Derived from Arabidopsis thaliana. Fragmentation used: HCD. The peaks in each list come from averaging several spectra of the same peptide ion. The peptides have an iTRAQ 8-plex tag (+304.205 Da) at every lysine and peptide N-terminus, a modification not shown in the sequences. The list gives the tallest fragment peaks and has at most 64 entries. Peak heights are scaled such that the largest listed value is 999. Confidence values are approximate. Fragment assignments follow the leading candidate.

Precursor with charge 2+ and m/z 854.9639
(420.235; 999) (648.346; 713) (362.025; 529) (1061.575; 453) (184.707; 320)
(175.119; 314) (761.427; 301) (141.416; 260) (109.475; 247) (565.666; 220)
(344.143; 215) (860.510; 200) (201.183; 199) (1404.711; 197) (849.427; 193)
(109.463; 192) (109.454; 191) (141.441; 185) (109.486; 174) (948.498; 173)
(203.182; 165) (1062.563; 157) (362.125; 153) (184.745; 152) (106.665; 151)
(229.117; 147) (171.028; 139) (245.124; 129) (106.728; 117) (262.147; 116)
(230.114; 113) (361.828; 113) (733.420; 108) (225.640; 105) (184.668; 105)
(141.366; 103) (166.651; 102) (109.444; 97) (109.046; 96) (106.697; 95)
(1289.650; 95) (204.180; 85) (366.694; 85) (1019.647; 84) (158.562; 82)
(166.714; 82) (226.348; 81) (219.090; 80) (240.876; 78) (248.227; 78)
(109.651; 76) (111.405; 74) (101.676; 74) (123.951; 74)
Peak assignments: y1+ +R 175.12, y2+ +S 262.15, y8+ 849.43, y9+ +V 948.50, y10+ +L 1061.58, y12+ +ID 1289.65, b1+ +D 420.24, b3+ +ID 648.35, b4+ +L 761.43, b5+ +V 860.51, y2-NH3+ 245.12, y10+ isotope 1062.56
Putative IDs:
#1 DIDLVMTQAGVSR - 99%
PTMs: only the fixed ones
Elemental formula: C65[13C]7H125N20[15N]O24S
Calculated mass: 1707.9132 Da
Intensity explained: 39%
Bonds covered: 6 of 12